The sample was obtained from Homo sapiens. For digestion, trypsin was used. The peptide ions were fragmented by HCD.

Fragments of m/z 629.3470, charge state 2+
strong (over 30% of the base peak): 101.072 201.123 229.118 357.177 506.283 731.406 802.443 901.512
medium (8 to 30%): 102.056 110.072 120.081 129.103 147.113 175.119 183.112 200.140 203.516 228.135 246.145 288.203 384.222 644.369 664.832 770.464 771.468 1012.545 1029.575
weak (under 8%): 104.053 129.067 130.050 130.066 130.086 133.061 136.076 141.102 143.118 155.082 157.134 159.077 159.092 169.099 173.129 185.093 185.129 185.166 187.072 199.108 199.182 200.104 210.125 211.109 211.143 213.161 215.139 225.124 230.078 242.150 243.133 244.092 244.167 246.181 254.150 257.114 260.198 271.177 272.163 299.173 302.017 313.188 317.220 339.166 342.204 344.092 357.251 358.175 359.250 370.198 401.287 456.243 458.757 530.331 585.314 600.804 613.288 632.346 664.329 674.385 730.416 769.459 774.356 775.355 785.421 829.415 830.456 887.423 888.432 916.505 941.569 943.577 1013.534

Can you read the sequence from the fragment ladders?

Precursor m/z 629.3470 at 2+ works out to 1256.679 Da neutral mass.

y ladder, read from the C-terminal end, beginning with water plus a proton (19.018):
y1 175.119: +156.101 = R
y2 288.203: +113.084 = L/I
y3 401.287: +113.084 = L/I
y4 530.331: +129.044 = E
y5 644.369: +114.038 = N
y6 731.406: +87.037 = S
y7 802.443: +71.037 = A
y8 901.512: +99.069 = V
y9 1029.575: +128.063 = Q
Delta (MH+ - last y): 228.11 = a gap consistent with D + L/I, or E + V, or M + P

From a start of one proton (1.007), the b ions read from the N-terminal end:
b2 229.118: +228.111 = a gap consistent with D + L/I, or E + V, or M + P
b3 357.177: +128.059 = Q
b4 456.243: +99.066 = V

These steps get as far as {228.111}QVASNELLR, leaving the gaps open. Leu and Ile weigh the same, so both are written L.

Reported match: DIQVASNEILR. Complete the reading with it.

DI accounts for the 228.111 gap (calc. 228.111).
The peptide's calculated mass is 1256.672 Da.

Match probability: 99%
Marked peaks: 802.443 = y7; 201.123 = a2; 901.512 = y8; 357.177 = b3; 731.406 = y6; 101.072 = imm. Q; 506.283 = y9-H2O 2+; 229.118 = b2; 1029.575 = y9; 175.119 = y1; 288.203 = y2; 200.140 = internal QV-CO; 644.369 = y5; 1012.545 = y9-NH3; 228.135 = internal QV; 102.056 = imm. E; 456.243 = b4; 401.287 = y3; 785.421 = y7-NH3; 299.173 = internal QVA; 242.150 = internal IQ; 339.166 = b3-H2O; 530.331 = y4; 271.177 = y2-NH3; 159.077 = internal AS; 243.133 = internal EI; 244.092 = internal NE; 225.124 = internal EI-H2O; 215.139 = internal EI-CO; 211.109 = b2-H2O